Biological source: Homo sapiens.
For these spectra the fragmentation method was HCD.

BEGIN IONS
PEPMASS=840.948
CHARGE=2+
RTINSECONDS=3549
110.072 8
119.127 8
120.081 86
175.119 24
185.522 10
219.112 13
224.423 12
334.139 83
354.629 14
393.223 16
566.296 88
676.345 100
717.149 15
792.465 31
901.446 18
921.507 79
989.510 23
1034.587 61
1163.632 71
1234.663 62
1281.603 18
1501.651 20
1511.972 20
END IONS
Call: FADLAELELLYLDR [0.99]
Modifications: none
Explained intensity: 68%
From protein: Nyctalopin (NYX, Q9GZU5)
Protein positions: 269-282
Species: Homo sapiens
Precursor neutral mass: 1679.881 Da
Residues the ladder does not order: F1-A2, Y11-D13
Interpreted peaks: 120.081 [imm. F]; 175.119 [y(1)]; 219.112 [b(2)]; 334.139 [b(3)]; 566.296 [y(4)]; 792.465 [y(6)]; 921.507 [y(7)]; 1034.587 [y(8)]; 1163.632 [y(9)]; 1234.663 [y(10)]